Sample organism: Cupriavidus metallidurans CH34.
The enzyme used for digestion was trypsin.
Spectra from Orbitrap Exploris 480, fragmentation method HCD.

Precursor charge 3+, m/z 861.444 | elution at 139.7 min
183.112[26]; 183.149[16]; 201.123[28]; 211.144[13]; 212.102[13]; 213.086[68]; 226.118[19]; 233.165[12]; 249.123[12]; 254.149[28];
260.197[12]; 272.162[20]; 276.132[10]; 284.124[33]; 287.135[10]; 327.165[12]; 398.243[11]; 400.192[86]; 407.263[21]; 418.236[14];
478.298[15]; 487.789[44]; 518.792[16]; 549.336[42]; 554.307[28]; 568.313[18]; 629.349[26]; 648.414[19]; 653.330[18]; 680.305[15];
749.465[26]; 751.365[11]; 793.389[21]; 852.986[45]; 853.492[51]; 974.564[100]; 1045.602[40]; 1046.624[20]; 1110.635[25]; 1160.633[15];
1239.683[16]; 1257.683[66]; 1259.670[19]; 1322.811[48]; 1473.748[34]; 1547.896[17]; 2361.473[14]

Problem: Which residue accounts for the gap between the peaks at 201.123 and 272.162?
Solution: Gap 71.039: alanine (A), residue mass 71.037.

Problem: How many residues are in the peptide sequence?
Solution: Peptide length = 25 residues.

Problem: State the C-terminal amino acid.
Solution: Lysine, K.

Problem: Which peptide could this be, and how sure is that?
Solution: {"ISAAGYTFIADTNPDAPQTVAAFLK": "almost certain, 99%"}

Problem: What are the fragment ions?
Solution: 260.197 = y2 | 407.263 = y3 | 478.298 = y4 | 549.336 = y5 | 648.414 = y6 | 749.465 = y7 | 974.564 = y9 | 487.789 = y9^2 | 1045.602 = y10 | 1160.633 = y11 | 1257.683 = y12 | 629.349 = y12^2 | 201.123 = b2 | 272.162 = b3 | 1239.683 = y12-18 | 183.112 = b2-18 | 254.149 = b3-18 | 793.389 = b8-18 | 212.102 = internal NP | 213.086 = internal PD | 226.118 = internal PQ | 249.123 = internal TF | 284.124 = internal PDA | 287.135 = internal SAAG | 327.165 = internal PQT

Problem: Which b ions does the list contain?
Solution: b2 and b3.

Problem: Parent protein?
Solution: DUF3830 family protein (Rmet_1938, Q1LM09), residues 6 to 30.